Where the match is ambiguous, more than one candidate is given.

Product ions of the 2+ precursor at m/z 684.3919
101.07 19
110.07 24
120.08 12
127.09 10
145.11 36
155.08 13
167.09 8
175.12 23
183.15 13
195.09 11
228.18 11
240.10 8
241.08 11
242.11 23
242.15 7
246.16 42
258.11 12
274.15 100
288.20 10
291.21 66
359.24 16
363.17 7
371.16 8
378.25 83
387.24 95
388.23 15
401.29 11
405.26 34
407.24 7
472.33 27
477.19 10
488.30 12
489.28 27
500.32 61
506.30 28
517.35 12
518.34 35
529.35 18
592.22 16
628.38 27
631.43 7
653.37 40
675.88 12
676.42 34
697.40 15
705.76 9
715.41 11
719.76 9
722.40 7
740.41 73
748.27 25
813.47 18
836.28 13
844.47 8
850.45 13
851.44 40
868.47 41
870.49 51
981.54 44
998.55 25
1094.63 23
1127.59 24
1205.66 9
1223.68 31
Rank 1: (+144.10)-ELLQSFQSK(+144.10) (99%)
Precursor error: -0.6 ppm | Share of listed intensity explained: 63% | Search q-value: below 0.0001 | Protein match: Clusterin (Clu, Q06890) | Order not fixed by the main ion series: none
Explained peaks:
101.07 19 immonium Q
110.07 24 ?
120.08 12 immonium F
127.09 10 ?
145.11 36 intact tag
155.08 13 ?
167.09 8 ?
175.12 23 ?
183.15 13 ?
195.09 11 ?
228.18 11 ?
240.10 8 ?
241.08 11 ?
242.11 23 ?
242.15 7 int(LQ)
246.16 42 a1+
258.11 12 ?
274.15 100 b1+
288.20 10 ?
291.21 66 y1+
359.24 16 a2+
363.17 7 int(QSF)
371.16 8 ?
378.25 83 y2+
387.24 95 b2+
388.23 15 ?
401.29 11 ?
405.26 34 ?
407.24 7 ?
472.33 27 a3+
477.19 10 ?
488.30 12 y3-H2O+
489.28 27 y3-NH3+
500.32 61 b3+
506.30 28 y3+
517.35 12 ?
518.34 35 ?
529.35 18 ?
592.22 16 ?
628.38 27 b4+
631.43 7 ?
653.37 40 y4+
675.88 12 precursor-NH3++
676.42 34 ?
697.40 15 b5-H2O+
705.76 9 ?
715.41 11 b5+
719.76 9 ?
722.40 7 y5-H2O+
740.41 73 y5+
748.27 25 ?
813.47 18 ?
836.28 13 ?
844.47 8 b6-H2O+
850.45 13 y6-H2O+
851.44 40 y6-NH3+
868.47 41 y6+
870.49 51 ?
981.54 44 y7+
998.55 25 ?
1094.63 23 y8+
1127.59 24 ?
1205.66 9 ?
1223.68 31 ?

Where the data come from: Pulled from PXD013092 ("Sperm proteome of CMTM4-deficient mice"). The biological source of the sample is Mus musculus. Sample conditions: material: sperm; itraq mix: Cmtm4 knockout and wild type. Enzyme used for proteolysis: trypsin. Measurements were performed with Q Exactive as the instrument.